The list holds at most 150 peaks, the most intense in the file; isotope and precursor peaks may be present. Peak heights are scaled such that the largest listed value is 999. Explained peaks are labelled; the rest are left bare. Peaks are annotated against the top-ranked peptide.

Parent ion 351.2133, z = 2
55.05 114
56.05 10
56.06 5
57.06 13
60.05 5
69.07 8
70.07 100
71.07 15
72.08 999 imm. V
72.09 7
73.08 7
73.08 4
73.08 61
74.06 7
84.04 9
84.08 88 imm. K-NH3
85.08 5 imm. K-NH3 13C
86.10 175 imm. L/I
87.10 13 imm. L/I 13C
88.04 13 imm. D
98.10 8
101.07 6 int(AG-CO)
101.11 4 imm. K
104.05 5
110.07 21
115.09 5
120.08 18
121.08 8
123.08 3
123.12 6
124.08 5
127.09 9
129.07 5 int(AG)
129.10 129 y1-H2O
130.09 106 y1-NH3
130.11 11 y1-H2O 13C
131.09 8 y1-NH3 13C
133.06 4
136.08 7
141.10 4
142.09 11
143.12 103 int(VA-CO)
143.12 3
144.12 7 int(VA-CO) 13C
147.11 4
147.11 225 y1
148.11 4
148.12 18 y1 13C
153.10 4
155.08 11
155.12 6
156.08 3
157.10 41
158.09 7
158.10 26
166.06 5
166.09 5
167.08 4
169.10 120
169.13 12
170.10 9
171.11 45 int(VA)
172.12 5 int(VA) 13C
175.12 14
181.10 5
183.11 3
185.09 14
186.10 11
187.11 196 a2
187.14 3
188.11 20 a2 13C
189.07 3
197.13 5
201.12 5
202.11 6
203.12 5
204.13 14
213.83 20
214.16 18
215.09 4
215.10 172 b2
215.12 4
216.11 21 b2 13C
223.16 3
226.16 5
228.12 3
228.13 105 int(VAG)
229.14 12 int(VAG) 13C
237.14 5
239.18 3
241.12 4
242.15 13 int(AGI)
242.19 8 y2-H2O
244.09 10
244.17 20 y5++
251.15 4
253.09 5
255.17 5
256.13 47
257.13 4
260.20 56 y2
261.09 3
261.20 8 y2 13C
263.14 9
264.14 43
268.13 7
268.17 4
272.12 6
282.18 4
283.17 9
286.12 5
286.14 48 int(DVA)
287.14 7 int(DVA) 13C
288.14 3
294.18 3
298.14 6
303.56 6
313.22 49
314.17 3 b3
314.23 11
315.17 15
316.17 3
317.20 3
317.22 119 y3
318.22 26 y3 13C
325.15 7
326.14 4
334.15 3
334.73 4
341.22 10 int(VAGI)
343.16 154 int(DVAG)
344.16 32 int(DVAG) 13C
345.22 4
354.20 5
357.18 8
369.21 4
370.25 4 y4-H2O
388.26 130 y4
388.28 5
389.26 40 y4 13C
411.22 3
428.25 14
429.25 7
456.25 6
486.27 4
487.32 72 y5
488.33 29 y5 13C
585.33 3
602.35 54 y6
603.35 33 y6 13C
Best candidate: VDVAGIK
Confidence: 0.99
Chemical formula: C31H56N8O10 | Theoretical neutral mass: 700.4119 Da | Explained intensity: 73% | Cleavages seen: 6 of 6 | Neutral mass: 700.412 Da | Order not fixed by the main ion series: none

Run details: The sample was prepared from Staphylococcus aureus. The study asks how a phage-resistant clinical Staphylococcus aureus strain of sequence type 239 responds to infection with a Herelleviridae phage. Exponential cultures were either infected with phage vB_SauM-515A1 at MOI 10 or left uninfected for 30 min, in three biological replicates, and analysed by proteomics alongside transcriptomics. The digestion used trypsin. Run on Q Exactive HF.